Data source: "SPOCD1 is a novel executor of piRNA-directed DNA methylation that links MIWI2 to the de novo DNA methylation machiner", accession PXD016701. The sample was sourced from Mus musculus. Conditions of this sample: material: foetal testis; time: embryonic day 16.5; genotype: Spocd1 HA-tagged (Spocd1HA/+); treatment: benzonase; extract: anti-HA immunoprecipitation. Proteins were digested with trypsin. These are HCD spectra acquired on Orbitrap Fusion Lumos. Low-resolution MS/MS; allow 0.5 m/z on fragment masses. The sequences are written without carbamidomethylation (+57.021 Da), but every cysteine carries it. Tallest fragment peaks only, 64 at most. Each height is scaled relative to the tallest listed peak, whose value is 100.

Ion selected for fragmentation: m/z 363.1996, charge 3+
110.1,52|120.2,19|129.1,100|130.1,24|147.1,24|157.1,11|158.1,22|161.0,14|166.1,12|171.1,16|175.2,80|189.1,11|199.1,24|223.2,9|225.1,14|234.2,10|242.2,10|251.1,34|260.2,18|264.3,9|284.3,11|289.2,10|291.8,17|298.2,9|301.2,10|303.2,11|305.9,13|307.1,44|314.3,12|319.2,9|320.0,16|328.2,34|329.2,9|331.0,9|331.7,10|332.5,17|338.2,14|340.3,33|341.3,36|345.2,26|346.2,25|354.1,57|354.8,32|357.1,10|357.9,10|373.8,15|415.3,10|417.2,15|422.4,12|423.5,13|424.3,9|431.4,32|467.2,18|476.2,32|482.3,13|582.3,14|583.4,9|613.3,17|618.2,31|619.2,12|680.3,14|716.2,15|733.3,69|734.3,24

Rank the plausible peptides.
LLKDGGSNQR (confidence 0.99)

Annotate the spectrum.
157.1 = y1-H2O | 175.2 = y1 | 199.1 = a2 | 264.3 = b5^2 | 303.2 = y2 | 338.2 = b3-NH3 | 417.2 = y3 | 431.4 = y8^2 | 618.2 = y6 | 619.2 = y6 M+1 | 733.3 = y7 | 734.3 = y7 M+1

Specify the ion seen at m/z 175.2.
m/z: 175.2 | Ion: y1 | Description: the last residue (R), charge 1+

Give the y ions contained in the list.
y1, y2, y3, y6, y7 and y8.